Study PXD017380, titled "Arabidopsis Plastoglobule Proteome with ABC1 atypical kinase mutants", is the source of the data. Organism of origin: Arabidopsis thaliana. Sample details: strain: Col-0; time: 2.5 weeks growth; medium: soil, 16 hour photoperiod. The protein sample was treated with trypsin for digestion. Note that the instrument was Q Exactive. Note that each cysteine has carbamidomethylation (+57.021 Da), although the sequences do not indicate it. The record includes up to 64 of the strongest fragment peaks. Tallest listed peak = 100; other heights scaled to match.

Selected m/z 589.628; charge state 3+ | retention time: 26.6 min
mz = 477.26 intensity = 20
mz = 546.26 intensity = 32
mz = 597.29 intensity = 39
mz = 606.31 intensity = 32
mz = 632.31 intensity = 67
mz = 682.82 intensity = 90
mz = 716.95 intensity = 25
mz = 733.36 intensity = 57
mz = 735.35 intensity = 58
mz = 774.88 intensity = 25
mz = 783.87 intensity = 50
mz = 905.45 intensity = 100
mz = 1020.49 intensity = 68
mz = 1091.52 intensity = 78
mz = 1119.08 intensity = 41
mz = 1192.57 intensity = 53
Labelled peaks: 905.45 y7, 1020.49 y8, 1091.52 y9, 546.26 y9++, 1192.57 y10, 632.31 y11++, 682.82 y12++, 733.36 y13++, 783.87 y14++, 774.88 y14-H2O++
Peptide: SLTTTATADAIEECRK - secure
Mods: only the fixed ones
Chemical formula: C71H123N21O29S
Calculated mass: 1765.8516 Da
Matched intensity: 74%
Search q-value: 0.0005
Order not shown by the fragments: S1-L2, A10-K16